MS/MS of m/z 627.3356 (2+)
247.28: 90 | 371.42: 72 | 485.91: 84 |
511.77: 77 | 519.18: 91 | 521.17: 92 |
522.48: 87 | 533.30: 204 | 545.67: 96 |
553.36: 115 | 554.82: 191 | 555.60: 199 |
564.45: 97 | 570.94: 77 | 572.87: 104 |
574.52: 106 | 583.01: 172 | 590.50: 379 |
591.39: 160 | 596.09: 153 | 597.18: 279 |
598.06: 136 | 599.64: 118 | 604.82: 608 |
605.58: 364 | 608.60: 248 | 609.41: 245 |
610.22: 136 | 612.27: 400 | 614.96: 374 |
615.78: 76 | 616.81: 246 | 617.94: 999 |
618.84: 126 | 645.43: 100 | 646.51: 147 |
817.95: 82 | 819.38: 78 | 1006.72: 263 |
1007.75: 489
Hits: no peptide assigned
Neutral mass: 1252.657 Da

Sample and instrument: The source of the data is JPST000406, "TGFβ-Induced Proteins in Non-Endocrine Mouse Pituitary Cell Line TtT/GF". The sample was prepared from Mus musculus. Sample details: strain: TtT/GF; material: cultured cells; silac mix: vehicle (light) and SB431542 TGFβ receptor I inhibitor (heavy); fraction: fraction 24. Proteins were subjected to digestion with trypsin. Acquisition instrument: LTQ Orbitrap. Fragment m/z values are accurate only to about 0.5.